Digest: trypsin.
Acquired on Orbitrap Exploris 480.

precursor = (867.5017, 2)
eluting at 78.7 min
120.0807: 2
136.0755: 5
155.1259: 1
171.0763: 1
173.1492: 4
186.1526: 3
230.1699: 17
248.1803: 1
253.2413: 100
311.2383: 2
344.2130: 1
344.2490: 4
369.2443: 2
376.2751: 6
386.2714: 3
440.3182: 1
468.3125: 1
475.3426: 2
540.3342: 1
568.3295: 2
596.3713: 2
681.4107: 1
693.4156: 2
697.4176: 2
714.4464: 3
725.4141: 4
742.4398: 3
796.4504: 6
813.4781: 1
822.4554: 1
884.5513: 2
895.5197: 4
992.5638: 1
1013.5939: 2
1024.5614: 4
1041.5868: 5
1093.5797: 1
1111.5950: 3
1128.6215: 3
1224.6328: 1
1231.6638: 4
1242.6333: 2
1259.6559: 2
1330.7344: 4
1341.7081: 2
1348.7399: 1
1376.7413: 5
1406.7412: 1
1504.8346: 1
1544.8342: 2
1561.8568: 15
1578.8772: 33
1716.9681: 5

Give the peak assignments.
y1 = 376.2751 | y2 = 475.3426 | y4 = 693.4156 | y5 = 822.4554 | y7 = 992.5638 | y10 = 1348.7399 | b1 = 386.2714 | b4 = 742.4398 | b5 = 813.4781 | b7 = 1041.5868 | b8 = 1128.6215 | b9 = 1259.6559 | y9-H2O = 1231.6638 | y10-H2O = 1330.7344 | b2-NH3 = 468.3125 | b3-NH3 = 596.3713 | b4-NH3 = 725.4141 | b5-NH3 = 796.4504 | b6-NH3 = 895.5197 | b7-NH3 = 1024.5614 | b8-NH3 = 1111.5950 | b9-NH3 = 1242.6333 | b10-NH3 = 1341.7081 | a4 = 714.4464 | a7 = 1013.5939 | whole tag = 230.1699

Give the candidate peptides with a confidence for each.
[TMT6plex]-RVQEAVESMVK[TMT6plex]
Confidence: 0.99